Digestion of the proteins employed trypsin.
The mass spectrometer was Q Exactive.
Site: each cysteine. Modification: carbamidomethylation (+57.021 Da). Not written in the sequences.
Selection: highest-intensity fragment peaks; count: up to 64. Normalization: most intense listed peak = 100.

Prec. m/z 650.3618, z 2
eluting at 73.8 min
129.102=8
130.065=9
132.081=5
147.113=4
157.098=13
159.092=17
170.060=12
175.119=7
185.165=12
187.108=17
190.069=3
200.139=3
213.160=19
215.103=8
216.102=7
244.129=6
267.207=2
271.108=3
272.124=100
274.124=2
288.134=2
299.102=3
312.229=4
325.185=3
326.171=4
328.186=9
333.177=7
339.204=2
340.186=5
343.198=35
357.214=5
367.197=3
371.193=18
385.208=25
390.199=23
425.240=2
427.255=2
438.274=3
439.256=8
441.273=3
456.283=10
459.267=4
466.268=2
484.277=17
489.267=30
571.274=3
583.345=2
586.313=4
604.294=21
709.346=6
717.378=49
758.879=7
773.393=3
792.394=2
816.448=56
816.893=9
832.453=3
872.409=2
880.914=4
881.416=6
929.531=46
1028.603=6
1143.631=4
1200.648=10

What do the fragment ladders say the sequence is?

Neutral precursor mass: 1298.709 Da, from m/z 650.3618 at charge 2+.

y series, C-terminal end first, starting from the mass of water plus a proton (19.018):
y1 147.113: +128.095 = K
y(n) 333.177: +186.064 = a gap that may be W, or A + D, or E + G (this step gives no order)
y(n) 390.199: +57.022 = G
y(n) 489.267: +99.068 = V
y(n) 604.294: +115.027 = D
y(n) 717.378: +113.084 = L/I
y(n) 816.448: +99.070 = V
y(n) 929.531: +113.083 = L/I
y(n) 1028.603: +99.072 = V
y(n) 1143.631: +115.028 = D
y(n) 1200.648: +57.017 = G
Step from the last y ion to MH+: 99.07 = V

b ladder, read from the N-terminal end, beginning with a proton (1.007):
b(n) 157.098: +156.091 = a gap that may be R, or G + V (this step gives no order)
b(n) 272.124: +115.026 = D
b(n) 371.193: +99.069 = V
b(n) 484.277: +113.084 = L/I
b(n) 583.345: +99.068 = V

Putting the steps together: VGDVLVLDVG(186.064 Da)K. This is not a full sequence. L is written for L/I.

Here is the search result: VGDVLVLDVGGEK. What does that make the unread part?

186.064: GE, 186.064 by calculation
Calculated mass 1298.708 Da; observed 1298.709 Da.

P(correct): 0.99
Peak assignments: b3 = 272.124; y8 = 816.448; y7 = 717.378; y9 = 929.531; a4 = 343.198; y5 = 489.267; int GDVL = 385.208; y4 = 390.199; y6 = 604.294; int VL = 213.160; b4 = 371.193; int DV-CO = 187.108; b5 = 484.277; b2 = 157.098; int VL-CO = 185.165; a5 = 456.283; y12 = 1200.648; int DVL = 328.186; a2 = 129.102; int DV = 215.103; y3 = 333.177; y10 = 1028.603; a3 = 244.129; int VLV = 312.229; y11 = 1143.631; y1 = 147.113; int LVLD = 441.273; b5-H2O = 466.268; b6 = 583.345; int DVLV = 427.255